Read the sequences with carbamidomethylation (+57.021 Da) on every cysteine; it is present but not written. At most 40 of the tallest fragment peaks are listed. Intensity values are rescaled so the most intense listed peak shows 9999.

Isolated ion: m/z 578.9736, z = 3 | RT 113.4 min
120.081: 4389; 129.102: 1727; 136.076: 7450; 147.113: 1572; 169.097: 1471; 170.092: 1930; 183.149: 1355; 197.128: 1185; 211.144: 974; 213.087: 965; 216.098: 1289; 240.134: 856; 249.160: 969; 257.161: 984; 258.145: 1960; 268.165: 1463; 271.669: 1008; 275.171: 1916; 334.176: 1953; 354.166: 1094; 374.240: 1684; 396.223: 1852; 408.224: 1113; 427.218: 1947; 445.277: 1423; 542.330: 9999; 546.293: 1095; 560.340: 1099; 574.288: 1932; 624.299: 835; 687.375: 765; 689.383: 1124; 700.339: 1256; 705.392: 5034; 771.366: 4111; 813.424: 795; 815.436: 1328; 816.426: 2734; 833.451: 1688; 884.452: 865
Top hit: GGTPLTDFIQYPAVQK (near certain, 99%)
Modified residues: none
Formula: C80H123N19O24
Monoisotopic mass: 1733.8988 Da
Share of listed intensity explained: 80%
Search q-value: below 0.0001
Measured neutral mass: 1733.899 Da
Marked peaks:
147.113	y1
275.171	y2
374.240	y3
445.277	y4
542.330	y5
271.669	y5^2
705.392	y6
833.451	y7
216.098	b3
129.102	y1-H2O
257.161	y2-H2O
258.145	y2-NH3
816.426	y7-NH3
408.224	b5-H2O
624.299	b7-H2O
771.366	b8-H2O
884.452	b9-H2O
169.097	int(PA)
183.149	int(PL-CO)
211.144	int(PL)
268.165	int(PAV)
396.223	int(PAVQ)
427.218	int(PLTD)
574.288	int(PLTDF)
687.375	int(PLTDFI)
120.081	imm. F
136.076	imm. Y

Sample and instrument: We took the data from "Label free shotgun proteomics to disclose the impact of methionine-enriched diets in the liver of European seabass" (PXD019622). Organism of origin: Dicentrarchus labrax. The sample: material: liver; time: 85 days of feeding. Peptides were generated by digestion with trypsin. Data were collected on Q Exactive.